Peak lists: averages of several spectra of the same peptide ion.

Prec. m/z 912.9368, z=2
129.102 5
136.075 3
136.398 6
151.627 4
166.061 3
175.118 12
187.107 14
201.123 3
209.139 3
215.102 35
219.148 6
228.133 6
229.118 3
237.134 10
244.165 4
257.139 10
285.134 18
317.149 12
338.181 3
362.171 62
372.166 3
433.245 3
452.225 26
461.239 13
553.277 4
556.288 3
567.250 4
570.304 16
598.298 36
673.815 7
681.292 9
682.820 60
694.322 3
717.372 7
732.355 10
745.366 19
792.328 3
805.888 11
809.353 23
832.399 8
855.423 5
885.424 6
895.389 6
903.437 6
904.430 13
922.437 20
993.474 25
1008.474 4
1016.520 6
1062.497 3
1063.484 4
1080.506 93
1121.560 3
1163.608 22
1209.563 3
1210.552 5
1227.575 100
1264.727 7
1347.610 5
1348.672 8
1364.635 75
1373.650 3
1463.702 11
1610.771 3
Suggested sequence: DVFVHFSAIQNDNYR [secure]
Modified residues: none | Monoisotopic mass: 1823.8591 Da | Intensity explained: 88% | Source protein: Cold shock-like protein CspB (cspB, P36995) | Position in protein: 29-43
Peak labels: 1227.58 [y10]; 1080.51 [y9]; 1364.64 [y11]; 362.17 [b3]; 682.82 [y11²⁺]; 598.30 [b5]; 215.10 [b2]; 452.23 [y3]; 993.47 [y8]; 809.35 [y6]; 922.44 [y7]; 745.37 [b6]; 285.13 [int HF]; 570.30 [a5]; 187.11 [a2]; 461.24 [b4]; 904.43 [precursor-NH3²⁺]; 175.12 [y1]; 805.89 [y13²⁺]; 1463.70 [y12]; 732.36 [y12²⁺]; 237.13 [int VH]; 257.14 [int HF-CO]; 681.29 [y5]; 832.40 [b7]; 717.37 [a6]; 673.82 [y11-H2O²⁺]; 885.42 [b8-H2O]; 903.44 [b8]; 1016.52 [b9]; 855.42 [y14²⁺]; 1347.61 [y11-NH3]; 1210.55 [y10-NH3]; 1063.48 [y9-NH3]; 567.25 [y4]; 792.33 [y6-NH3]; 209.14 [int VH-CO]; 136.08 [imm. Y]; 372.17 [int HFS]; 1373.65 [b12]; 338.18 [y2]; 433.25 [a4]; 1209.56 [y10-H2O]; 1062.50 [y9-H2O]; 1610.77 [y13]

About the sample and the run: Derived from Escherichia coli. Ion dissociation was performed by HCD.